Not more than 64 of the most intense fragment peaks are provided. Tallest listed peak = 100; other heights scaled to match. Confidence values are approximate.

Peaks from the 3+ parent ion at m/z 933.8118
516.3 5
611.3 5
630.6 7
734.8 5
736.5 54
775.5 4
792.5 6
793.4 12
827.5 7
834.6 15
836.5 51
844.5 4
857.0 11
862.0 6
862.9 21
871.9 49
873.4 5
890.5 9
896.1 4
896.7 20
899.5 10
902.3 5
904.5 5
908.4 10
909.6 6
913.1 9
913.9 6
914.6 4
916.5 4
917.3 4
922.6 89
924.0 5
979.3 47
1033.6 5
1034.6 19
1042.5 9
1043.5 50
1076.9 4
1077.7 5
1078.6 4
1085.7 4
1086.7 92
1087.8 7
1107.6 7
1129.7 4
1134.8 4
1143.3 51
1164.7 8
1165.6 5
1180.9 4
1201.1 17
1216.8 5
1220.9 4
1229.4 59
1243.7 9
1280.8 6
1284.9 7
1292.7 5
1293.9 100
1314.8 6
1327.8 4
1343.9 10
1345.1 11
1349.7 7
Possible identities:
#1 ITEGDLSQLTASIRAPSGNEEPC[+57.0215]LLK (prob. 99%)
PTMs: carbamidomethylation on C23 | Explained intensity: 14% | Organism: Mus musculus
Peak annotations:
mz,ion
611.3,b6-H2O+
792.5,y14++
844.5,b8+
871.9,y16++
890.5,b18-H2O++ or y25-H2O+++
899.5,b18++
913.1,y17-H2O++
1042.5,y19++ or y9-NH3+
1085.7,b21++
1129.7,b11+
1216.8,b12+
1243.7,y11+
1314.8,y12+
1343.9,y25++

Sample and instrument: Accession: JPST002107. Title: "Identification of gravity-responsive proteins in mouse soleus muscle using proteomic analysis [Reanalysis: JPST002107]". Species: Mus musculus. Recorded for this sample: strain: C57BL/6J; material: soleus muscle; treatment: hindlimb unloading. For digestion, trypsin was used. Measured on LTQ Orbitrap Elite. Expect fragment mass errors of up to 0.5 m/z.